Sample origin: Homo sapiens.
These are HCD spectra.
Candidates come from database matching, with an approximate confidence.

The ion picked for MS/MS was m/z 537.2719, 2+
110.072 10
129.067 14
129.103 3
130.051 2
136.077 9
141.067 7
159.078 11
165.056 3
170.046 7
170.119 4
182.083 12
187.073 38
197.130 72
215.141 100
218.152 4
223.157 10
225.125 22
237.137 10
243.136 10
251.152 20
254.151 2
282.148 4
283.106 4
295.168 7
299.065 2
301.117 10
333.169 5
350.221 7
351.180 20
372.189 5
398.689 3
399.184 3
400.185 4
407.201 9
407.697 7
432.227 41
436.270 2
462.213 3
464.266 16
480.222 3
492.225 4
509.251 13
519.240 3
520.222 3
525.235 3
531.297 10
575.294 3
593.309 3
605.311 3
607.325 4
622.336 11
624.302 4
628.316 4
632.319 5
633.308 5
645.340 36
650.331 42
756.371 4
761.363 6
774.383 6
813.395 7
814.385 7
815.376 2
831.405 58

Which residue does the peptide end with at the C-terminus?
Tyrosine (Y)

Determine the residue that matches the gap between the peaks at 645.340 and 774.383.
A residue mass of 129.043, that of glutamate (E), matches the observed gap of 129.043.

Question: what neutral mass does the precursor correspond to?
(m/z − 1.00728) × 2 = 1072.529 Da.

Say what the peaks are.
182.083  y1+
295.168  y2+
432.227  y3+
531.297  y4+
645.340  y5+
774.383  y6+
831.405  y7+
243.136  b2+
628.316  y5-NH3+
756.371  y6-H2O+
813.395  y7-H2O+
814.385  y7-NH3+
407.201  y7-H2O++
407.697  y7-NH3++
225.125  b2-H2O+
282.148  b3-H2O+
525.235  b5-H2O+
624.302  b6-H2O+
761.363  b7-H2O+
215.141  a2+
159.078  int(GE-CO)
187.073  int(GE)
223.157  int(HI-CO)
237.137  int(VH)
251.152  int(HI)
283.106  int(GEN-H2O)
301.117  int(GEN)
350.221  int(VHI)
351.180  int(NVH)
400.185  int(GENV)
464.266  int(NVHI)
480.222  int(ENVH)
110.072  imm. H
136.077  imm. Y

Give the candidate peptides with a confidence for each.
1) EIGENVHIY [99%]

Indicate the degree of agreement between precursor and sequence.
Theoretical m/z 537.2667; mass error +9.6 ppm.

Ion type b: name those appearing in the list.
b2.

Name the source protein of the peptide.
Kelch repeat and BTB domain-containing protein 4 (KBTBD4, Q9NVX7), residues 249 to 257.